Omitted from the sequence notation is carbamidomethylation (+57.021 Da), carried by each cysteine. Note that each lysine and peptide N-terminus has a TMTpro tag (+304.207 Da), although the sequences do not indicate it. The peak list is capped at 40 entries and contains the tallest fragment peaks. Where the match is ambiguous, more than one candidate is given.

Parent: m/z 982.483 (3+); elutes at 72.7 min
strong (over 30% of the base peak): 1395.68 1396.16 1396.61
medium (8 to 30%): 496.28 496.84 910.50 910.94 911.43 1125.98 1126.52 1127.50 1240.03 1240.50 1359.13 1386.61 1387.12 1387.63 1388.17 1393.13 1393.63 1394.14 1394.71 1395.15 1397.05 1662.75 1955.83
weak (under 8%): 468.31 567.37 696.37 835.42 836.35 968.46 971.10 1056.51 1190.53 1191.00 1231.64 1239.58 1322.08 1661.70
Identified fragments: [(468.31, "b1"), (496.28, "y8(2+)"), (567.37, "b2"), (696.37, "b3"), (835.42, "y7"), (910.94, "y16(2+)"), (968.46, "y17(2+)"), (1056.51, "b16(2+)"), (1125.98, "y20(2+)"), (1126.52, "b7"), (1127.50, "b7 M+1"), (1190.53, "y21(2+)"), (1239.58, "y22(2+)"), (1240.50, "b20(2+)"), (1322.08, "b21(2+)"), (1386.61, "b22(2+)"), (1661.70, "y14")]
Rank 1: YVENSNDSAWLANADRPITGYER, high, 99%
Chemical formula: C122[13C]7H194N34[15N]2O43; Matched intensity: 31%; Cleavages seen: 11 of 22; Protein: Penicillin amidase (KY5_7669c, A0A291QME1); Precursor neutral mass: 2944.427 Da; Order taken from the database: N4-N6, S8-A9, W10-D15, P17-G20

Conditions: The origin of the sample is Streptomyces formicae. Conditions of this sample: material: whole-cell biomass; medium: SFM agar; time: 5 days growth. The protease used was trypsin. The spectra come from Orbitrap Eclipse, and fragmentation was by CID. MS2 resolution: low (0.5 m/z tolerance).